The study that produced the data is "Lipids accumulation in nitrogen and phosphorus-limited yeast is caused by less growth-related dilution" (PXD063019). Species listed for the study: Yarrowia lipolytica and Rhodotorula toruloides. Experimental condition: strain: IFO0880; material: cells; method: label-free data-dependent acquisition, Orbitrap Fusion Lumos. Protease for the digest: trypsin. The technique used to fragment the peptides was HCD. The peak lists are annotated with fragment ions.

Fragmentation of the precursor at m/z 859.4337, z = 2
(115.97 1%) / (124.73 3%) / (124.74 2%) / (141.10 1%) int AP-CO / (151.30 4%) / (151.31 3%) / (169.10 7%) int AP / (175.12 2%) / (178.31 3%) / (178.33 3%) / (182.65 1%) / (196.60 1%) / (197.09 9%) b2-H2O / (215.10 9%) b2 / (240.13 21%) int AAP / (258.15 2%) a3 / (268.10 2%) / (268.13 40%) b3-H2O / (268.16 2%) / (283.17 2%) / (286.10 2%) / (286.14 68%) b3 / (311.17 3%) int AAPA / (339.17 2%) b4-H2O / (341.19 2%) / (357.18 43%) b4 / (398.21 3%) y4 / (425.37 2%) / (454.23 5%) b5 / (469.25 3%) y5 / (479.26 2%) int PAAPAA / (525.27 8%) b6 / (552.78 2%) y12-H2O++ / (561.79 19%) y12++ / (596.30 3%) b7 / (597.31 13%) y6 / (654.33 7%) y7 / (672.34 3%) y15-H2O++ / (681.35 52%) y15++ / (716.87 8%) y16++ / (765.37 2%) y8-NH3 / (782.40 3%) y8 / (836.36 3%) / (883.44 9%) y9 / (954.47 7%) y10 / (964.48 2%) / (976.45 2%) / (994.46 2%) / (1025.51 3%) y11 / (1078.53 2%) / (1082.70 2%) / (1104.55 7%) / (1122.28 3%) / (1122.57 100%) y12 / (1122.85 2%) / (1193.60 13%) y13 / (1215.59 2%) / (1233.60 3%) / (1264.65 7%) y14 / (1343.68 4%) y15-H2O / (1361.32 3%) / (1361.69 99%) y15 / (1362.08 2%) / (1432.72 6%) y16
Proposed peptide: (ac)-ATAAPAAPAATQGQAGGHK, probability 99%
Modified residues: acetylation on the N-terminus
Chemical formula: C72H116N24O25
Monoisotopic mass: 1716.8543 Da
Mass error: -0.9 ppm
Explained intensity: 89%
Backbone bonds with an ion: 14 of 18
Observed mass: 1716.853 Da
Residues the ladder does not order: A1-T2, G16-K19